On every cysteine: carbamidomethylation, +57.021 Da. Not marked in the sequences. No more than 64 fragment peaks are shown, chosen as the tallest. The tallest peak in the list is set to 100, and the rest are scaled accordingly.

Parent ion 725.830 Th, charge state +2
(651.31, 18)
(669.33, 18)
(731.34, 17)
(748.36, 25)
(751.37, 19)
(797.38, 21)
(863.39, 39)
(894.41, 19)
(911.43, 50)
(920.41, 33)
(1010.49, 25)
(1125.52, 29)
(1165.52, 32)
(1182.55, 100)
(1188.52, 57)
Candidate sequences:
#1 YVDKYGANVDGYS 0.99
Modifications: none; Elemental formula: C65H91N15O23; Bonds covered: 7 of 12; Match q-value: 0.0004; From protein: Photosystem II 10 kDa polypeptide, chloroplastic (PSBR, P27202); Location: 80-92; Protein's organism: Arabidopsis thaliana; Measured neutral mass: 1449.645 Da
Matched peaks: 1188.52 y11; 669.33 b5; 797.38 b7; 911.43 b8; 1010.49 b9; 1125.52 b10; 1182.55 b11; 651.31 b5-H2O; 894.41 b8-NH3; 1165.52 b11-NH3

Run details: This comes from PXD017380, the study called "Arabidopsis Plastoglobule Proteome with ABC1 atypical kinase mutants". The sample derives from Arabidopsis thaliana. Sample conditions: strain: Col-0; time: 2.5 weeks growth; medium: soil, 16 hour photoperiod. Digest: trypsin. The peptides were measured on Q Exactive.